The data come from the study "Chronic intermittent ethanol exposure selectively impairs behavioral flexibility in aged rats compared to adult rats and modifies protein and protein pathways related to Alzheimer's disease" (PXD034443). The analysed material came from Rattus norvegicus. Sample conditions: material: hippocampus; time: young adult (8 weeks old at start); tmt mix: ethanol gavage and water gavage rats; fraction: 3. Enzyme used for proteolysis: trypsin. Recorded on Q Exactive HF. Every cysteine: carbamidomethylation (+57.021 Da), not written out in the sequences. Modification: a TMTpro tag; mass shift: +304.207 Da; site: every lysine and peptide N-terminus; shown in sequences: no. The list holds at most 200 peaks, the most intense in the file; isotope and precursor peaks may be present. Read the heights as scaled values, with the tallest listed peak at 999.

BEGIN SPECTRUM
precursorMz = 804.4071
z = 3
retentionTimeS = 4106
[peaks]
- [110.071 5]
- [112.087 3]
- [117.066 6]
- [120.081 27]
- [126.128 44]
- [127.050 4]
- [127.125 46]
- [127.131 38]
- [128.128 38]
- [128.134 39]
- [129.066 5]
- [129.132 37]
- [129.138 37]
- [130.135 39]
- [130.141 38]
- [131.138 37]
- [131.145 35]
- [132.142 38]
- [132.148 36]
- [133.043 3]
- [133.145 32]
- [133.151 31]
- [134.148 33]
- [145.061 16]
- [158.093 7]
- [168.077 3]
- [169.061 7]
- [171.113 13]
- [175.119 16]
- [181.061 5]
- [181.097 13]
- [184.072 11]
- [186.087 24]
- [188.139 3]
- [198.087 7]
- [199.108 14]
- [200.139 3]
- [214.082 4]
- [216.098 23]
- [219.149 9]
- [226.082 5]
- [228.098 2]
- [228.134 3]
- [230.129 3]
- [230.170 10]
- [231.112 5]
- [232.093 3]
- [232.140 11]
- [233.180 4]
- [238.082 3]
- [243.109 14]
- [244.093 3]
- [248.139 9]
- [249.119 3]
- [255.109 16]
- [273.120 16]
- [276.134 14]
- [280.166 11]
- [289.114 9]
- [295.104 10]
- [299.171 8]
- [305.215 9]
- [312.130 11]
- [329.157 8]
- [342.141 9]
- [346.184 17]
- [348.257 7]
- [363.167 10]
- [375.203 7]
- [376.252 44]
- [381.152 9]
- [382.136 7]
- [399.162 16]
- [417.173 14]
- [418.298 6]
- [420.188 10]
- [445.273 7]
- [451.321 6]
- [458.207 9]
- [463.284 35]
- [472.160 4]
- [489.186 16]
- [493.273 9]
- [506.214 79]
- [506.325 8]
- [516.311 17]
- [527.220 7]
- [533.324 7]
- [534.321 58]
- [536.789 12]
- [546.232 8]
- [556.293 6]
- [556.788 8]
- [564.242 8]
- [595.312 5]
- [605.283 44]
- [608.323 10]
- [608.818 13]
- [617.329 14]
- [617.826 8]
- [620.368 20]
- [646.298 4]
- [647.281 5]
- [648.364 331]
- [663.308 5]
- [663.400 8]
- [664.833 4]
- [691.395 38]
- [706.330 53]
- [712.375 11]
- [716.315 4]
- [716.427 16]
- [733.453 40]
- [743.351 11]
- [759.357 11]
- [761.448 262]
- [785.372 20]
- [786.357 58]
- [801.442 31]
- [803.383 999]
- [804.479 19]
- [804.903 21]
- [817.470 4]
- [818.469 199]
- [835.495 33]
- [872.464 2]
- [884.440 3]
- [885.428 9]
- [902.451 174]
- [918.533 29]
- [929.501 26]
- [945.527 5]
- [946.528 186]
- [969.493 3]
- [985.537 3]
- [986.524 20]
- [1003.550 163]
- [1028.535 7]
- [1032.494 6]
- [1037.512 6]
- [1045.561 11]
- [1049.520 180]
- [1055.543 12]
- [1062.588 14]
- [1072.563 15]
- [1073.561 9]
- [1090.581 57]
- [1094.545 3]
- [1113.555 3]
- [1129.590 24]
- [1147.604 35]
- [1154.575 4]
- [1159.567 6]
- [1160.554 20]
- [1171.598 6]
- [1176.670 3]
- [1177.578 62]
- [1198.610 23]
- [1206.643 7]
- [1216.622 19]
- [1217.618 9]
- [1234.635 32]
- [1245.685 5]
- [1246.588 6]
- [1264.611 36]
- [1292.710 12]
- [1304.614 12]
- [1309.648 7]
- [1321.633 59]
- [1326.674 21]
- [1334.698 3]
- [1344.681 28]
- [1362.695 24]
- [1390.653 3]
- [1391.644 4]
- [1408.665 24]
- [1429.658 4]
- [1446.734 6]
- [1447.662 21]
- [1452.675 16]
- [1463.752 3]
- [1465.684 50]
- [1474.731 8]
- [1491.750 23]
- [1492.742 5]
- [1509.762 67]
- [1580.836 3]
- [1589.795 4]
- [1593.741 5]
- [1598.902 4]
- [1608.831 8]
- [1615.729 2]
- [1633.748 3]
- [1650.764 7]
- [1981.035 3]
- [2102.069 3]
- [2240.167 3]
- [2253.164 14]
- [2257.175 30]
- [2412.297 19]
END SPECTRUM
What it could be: {"ASANLGQGSGSQFVPTVCNGR": "99%"}
PTMs: only the fixed ones | Elemental formula: C94[13C]7H164N30[15N]2O34S | Mass error: +0.4 ppm | Share of listed intensity explained: 68% | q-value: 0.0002 | Species: Rattus norvegicus | Order taken from the database: none
Peak identities: 175.119 -> y1; 232.140 -> y2; 346.184 -> y3; 506.214 -> y4; 605.283 -> y5; 706.330 -> y6; 902.451 -> y8; 1049.520 -> y9; 1177.578 -> y10; 1264.611 -> y11; 1321.633 -> y12; 1408.665 -> y13; 1465.684 -> y14; 1593.741 -> y15; 1650.764 -> y16; 376.252 -> b1; 463.284 -> b2; 534.321 -> b3; 648.364 -> b4; 761.448 -> b5; 818.469 -> b6; 946.528 -> b7; 1003.550 -> b8; 1090.581 -> b9; 1147.604 -> b10; 1234.635 -> b11; 1362.695 -> b12; 1509.762 -> b13; 1608.831 -> b14; 158.093 -> y1-NH3; 329.157 -> y3-NH3; 489.186 -> y4-NH3; 785.372 -> y7-H2O; 786.357 -> y7-NH3; 884.440 -> y8-H2O; 885.428 -> y8-NH3; 1032.494 -> y9-NH3; 1159.567 -> y10-H2O; 1160.554 -> y10-NH3; 1304.614 -> y12-NH3; 1390.653 -> y13-H2O; 1391.644 -> y13-NH3; 1633.748 -> y16-NH3; 445.273 -> b2-H2O; 516.311 -> b3-H2O; 801.442 -> b6-NH3; 929.501 -> b7-NH3; 985.537 -> b8-H2O; 986.524 -> b8-NH3; 1072.563 -> b9-H2O; 1129.590 -> b10-H2O; 1216.622 -> b11-H2O; 1344.681 -> b12-H2O; 1491.750 -> b13-H2O; 348.257 -> a1; 506.325 -> a3; 620.368 -> a4; 733.453 -> a5; 918.533 -> a7; 1062.588 -> a9; 1206.643 -> a11; 1334.698 -> a12; 1580.836 -> a14; 117.066 -> internal-GS-CO; 127.050 -> internal-GS-H2O; 145.061 -> internal-GS; 171.113 -> internal-LG; 181.097 -> internal-PT-H2O; 186.087 -> internal-AN; 198.087 -> internal-SQ-H2O; 199.108 -> internal-PT; 200.139 -> internal-NL-CO; 214.082 -> internal-SGS-H2O; 216.098 -> internal-SQ; 228.134 -> internal-NL; 232.093 -> internal-SGS; 243.109 -> internal-GQG; 248.139 -> internal-QF-CO; 255.109 -> internal-SAN-H2O; 273.120 -> internal-SAN; 276.134 -> internal-QF; 289.114 -> internal-GSGS; 299.171 -> internal-ANL; 363.167 -> internal-SQF; 375.203 -> internal-QFV; 420.188 -> internal-GSQF; 458.207 -> internal-PTVC; 112.087 -> R-NH3 immonium; 120.081 -> F immonium; 133.043 -> C(cam) immonium; 305.215 -> tag ion; 126.128 -> tag reporter; 127.125 -> tag reporter; 127.131 -> tag reporter; 128.128 -> tag reporter; 128.134 -> tag reporter; 129.132 -> tag reporter; 129.138 -> tag reporter; 130.135 -> tag reporter; 130.141 -> tag reporter; 131.138 -> tag reporter; 131.145 -> tag reporter; 132.142 -> tag reporter; 132.148 -> tag reporter; 133.145 -> tag reporter; 133.151 -> tag reporter; 134.148 -> tag reporter; 1073.561 -> b9-H2O iso1; 1217.618 -> b11-H2O iso1; 1492.742 -> b13-H2O iso1